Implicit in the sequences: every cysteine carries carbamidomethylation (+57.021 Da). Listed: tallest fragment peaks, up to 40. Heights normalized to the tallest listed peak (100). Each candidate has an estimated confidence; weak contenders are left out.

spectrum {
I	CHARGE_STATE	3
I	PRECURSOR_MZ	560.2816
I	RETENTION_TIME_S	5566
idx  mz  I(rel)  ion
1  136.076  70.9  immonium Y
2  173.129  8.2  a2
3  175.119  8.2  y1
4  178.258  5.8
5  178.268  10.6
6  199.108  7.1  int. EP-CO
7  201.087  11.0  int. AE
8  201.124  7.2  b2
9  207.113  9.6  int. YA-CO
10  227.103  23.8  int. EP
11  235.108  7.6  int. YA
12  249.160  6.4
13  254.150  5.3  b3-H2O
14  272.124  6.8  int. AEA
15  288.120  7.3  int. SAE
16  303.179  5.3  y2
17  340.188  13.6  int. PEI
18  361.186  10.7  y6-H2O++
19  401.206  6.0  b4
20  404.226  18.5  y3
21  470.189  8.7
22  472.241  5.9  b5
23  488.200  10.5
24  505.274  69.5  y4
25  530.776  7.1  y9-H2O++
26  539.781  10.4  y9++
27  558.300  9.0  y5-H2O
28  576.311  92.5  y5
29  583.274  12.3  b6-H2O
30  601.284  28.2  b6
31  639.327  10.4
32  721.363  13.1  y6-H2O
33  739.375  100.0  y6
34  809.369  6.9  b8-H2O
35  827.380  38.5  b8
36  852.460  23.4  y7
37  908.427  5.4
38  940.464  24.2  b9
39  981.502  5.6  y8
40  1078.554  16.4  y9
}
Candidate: LSAEAEPEIYATTQR - 99%
PTMs: none; Precursor mass error: +1.2 ppm; Matched intensity: 92%; Bonds covered: 12 of 14; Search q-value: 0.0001; Measured neutral mass: 1677.823 Da

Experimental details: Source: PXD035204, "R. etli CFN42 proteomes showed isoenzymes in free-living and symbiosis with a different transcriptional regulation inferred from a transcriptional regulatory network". Source species: Rhizobium etli CFN 42. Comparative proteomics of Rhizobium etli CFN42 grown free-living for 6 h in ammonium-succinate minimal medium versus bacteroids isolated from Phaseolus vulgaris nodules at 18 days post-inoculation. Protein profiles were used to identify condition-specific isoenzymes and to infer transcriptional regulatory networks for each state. Experimental condition: strain: CFN42; material: free-living cells; setting: free-living culture; time: 6 h growth; medium: minimal medium with ammonium chloride and succinate. The peptides come from proteins digested with trypsin. Tandem mass spectra were obtained on LTQ by means of HCD fragmentation.